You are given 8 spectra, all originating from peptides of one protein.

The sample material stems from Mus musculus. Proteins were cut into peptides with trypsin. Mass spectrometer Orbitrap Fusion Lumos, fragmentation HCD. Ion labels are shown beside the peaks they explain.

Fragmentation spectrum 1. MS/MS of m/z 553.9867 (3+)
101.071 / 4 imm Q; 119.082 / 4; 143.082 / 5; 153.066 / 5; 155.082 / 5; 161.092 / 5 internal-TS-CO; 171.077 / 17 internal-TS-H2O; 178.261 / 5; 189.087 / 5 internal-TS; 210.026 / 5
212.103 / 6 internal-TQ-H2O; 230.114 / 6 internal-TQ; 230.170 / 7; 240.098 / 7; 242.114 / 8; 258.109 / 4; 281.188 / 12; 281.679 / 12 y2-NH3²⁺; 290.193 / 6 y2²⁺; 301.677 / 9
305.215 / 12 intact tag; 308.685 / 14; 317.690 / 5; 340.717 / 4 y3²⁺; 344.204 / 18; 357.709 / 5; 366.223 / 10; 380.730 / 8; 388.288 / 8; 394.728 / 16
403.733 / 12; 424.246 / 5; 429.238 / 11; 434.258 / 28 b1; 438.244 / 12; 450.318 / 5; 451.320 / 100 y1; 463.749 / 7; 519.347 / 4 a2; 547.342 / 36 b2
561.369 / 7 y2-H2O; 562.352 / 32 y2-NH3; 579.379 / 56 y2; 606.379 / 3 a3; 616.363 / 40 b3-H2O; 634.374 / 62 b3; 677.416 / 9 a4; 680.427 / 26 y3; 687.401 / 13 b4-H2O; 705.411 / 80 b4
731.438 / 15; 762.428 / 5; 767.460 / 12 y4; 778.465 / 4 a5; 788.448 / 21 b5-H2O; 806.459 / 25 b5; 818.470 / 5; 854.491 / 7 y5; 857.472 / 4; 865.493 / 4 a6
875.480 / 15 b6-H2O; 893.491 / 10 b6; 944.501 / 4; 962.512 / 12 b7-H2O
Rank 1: (tmtpro)-ELSATSSTQK(tmtpro) (0.99)

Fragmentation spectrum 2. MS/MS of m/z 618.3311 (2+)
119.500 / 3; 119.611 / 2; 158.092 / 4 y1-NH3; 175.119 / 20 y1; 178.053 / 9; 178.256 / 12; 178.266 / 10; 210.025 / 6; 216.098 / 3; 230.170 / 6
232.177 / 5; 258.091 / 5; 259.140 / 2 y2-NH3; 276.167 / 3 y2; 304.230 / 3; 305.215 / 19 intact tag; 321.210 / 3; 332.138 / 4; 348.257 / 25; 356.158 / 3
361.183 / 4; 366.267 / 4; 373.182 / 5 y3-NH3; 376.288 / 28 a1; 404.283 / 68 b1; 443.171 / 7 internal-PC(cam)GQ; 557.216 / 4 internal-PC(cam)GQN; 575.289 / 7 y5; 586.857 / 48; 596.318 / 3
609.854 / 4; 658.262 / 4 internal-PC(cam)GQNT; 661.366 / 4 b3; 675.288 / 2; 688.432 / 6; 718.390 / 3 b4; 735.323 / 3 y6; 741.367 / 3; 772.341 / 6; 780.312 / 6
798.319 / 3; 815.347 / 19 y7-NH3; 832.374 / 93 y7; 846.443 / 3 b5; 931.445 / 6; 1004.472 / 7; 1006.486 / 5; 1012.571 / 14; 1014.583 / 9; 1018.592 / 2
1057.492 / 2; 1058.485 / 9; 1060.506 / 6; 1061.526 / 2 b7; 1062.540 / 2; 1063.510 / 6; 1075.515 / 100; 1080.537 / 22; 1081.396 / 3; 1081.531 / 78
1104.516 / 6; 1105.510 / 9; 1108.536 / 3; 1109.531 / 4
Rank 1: (tmtpro)-VPC(cam)GQNTR (0.99)

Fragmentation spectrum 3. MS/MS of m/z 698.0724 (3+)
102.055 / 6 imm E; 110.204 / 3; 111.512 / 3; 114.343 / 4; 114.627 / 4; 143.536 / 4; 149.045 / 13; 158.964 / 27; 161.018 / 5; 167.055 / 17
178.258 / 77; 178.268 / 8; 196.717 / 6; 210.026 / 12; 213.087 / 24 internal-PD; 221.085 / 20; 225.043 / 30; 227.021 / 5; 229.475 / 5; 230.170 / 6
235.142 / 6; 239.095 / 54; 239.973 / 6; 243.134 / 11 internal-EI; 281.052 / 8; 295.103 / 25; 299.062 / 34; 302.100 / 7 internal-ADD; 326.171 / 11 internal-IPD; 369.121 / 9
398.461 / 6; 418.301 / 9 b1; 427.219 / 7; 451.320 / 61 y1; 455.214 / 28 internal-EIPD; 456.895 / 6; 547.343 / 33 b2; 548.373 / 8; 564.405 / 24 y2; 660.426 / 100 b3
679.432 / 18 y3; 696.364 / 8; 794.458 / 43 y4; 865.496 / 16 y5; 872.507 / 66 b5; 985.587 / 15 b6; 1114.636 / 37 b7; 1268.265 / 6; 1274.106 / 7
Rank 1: (tmtpro)-LEIPDLELADDLK(tmtpro) (0.99)

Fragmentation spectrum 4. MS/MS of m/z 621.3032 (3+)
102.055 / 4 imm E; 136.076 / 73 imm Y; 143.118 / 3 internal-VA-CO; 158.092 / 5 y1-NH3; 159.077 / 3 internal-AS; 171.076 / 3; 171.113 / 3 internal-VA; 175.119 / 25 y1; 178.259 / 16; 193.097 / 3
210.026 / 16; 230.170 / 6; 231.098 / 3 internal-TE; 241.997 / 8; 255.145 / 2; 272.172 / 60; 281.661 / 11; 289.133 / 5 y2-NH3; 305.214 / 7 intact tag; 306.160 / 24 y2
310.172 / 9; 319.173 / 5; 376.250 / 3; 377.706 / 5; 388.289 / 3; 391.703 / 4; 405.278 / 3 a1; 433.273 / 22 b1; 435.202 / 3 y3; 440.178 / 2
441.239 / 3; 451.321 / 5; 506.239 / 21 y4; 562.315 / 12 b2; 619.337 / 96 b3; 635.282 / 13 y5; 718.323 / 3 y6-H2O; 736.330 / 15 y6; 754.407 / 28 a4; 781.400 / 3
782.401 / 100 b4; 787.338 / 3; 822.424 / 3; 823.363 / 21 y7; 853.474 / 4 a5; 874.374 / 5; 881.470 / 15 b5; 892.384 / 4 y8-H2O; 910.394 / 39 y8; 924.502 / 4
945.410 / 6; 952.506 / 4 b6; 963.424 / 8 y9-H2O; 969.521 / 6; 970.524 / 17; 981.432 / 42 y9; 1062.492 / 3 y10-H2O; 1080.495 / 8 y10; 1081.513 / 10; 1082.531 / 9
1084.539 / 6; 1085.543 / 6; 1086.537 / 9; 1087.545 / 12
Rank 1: (tmtpro)-QEGYVASSTEAEMR (0.99)

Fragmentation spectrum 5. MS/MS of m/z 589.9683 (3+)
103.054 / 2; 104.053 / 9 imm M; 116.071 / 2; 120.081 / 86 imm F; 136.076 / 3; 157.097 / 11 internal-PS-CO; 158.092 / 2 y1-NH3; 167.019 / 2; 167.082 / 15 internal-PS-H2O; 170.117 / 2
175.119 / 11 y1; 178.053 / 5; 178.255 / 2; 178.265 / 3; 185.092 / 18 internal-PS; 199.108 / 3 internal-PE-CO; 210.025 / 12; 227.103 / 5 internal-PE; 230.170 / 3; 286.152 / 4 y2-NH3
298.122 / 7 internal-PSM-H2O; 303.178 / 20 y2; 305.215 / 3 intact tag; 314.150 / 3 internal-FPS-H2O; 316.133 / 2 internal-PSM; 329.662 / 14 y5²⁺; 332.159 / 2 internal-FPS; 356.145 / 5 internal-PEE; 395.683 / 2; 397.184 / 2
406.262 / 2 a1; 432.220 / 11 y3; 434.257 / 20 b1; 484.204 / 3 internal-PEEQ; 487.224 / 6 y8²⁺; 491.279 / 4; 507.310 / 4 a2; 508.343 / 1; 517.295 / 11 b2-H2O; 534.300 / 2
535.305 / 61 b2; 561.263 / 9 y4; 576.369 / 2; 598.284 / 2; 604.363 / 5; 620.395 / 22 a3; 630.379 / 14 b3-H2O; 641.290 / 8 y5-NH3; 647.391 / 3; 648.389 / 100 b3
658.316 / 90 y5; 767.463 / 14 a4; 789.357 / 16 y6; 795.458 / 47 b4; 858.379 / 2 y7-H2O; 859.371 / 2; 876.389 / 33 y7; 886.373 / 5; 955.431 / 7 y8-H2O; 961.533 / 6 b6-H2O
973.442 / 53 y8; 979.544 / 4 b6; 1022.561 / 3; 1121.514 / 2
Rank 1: (tmtpro)-ETLFPSMPEEQR (0.99)

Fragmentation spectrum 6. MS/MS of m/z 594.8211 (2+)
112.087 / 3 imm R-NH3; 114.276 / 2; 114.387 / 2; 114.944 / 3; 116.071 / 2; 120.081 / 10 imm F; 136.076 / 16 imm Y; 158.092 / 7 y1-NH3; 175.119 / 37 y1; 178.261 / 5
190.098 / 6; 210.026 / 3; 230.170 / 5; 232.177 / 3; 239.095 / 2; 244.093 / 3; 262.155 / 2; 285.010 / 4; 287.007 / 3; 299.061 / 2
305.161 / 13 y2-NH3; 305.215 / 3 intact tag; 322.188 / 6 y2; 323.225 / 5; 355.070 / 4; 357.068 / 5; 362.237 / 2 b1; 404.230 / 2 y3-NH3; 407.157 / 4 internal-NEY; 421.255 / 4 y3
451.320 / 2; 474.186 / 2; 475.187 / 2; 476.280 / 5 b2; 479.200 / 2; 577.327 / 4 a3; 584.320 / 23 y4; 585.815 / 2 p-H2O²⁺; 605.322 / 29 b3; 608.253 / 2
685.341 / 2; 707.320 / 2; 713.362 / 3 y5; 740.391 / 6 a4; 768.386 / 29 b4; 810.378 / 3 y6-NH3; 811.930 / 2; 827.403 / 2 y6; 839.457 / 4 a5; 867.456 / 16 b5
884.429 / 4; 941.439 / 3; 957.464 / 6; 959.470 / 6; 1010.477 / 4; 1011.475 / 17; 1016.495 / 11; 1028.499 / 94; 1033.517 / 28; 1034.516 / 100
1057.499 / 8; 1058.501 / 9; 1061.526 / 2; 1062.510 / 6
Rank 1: (tmtpro)-GNEYVFR (0.99)

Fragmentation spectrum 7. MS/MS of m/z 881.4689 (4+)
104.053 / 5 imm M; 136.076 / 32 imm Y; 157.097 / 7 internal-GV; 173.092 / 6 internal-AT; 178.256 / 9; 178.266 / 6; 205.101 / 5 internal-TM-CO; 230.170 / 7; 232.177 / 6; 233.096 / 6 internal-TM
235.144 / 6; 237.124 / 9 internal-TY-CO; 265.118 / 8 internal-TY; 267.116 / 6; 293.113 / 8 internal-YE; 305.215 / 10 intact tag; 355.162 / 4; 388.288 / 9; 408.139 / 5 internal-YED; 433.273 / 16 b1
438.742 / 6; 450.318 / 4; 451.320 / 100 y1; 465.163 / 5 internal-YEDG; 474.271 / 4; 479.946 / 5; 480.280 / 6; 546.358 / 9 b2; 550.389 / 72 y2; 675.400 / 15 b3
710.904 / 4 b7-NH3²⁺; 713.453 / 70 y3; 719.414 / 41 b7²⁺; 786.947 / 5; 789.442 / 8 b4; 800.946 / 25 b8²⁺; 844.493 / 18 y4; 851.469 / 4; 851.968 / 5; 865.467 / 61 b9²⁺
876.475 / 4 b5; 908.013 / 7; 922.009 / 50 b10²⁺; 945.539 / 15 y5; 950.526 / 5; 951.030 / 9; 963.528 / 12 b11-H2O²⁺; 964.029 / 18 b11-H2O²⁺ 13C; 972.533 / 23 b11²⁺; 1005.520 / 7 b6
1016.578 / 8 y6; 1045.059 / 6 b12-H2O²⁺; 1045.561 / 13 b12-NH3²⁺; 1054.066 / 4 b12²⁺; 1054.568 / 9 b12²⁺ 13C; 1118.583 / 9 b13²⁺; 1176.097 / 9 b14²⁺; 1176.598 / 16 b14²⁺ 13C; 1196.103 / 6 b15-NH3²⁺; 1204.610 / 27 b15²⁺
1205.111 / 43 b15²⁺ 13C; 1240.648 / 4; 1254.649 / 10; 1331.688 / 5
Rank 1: (tmtpro)-QLENSEK(tmtpro)YEITYEDGVATMYVK(tmtpro) (0.99)

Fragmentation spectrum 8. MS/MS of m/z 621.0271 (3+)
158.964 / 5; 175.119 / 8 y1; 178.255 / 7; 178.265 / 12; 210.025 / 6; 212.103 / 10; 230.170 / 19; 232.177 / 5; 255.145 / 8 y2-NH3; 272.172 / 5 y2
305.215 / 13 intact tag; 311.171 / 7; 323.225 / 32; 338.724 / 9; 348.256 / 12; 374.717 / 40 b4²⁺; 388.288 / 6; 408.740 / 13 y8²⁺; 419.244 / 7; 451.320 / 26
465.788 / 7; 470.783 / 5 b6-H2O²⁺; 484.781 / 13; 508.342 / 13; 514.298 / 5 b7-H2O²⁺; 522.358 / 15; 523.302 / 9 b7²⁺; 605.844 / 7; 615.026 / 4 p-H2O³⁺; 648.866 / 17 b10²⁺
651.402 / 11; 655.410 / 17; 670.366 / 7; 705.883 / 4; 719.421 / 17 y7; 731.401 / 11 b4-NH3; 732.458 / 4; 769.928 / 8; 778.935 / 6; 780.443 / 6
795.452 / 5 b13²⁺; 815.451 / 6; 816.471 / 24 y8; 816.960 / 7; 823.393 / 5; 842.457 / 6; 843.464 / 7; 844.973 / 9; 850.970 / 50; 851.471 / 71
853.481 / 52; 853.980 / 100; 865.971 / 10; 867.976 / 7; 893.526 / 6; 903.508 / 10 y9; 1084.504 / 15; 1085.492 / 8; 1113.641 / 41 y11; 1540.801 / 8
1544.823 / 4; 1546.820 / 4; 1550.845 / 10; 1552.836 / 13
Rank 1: (tmtpro)-TARDPISPPGPPVPR (0.99)

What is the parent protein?
Titin (Ttn, A2ASS6).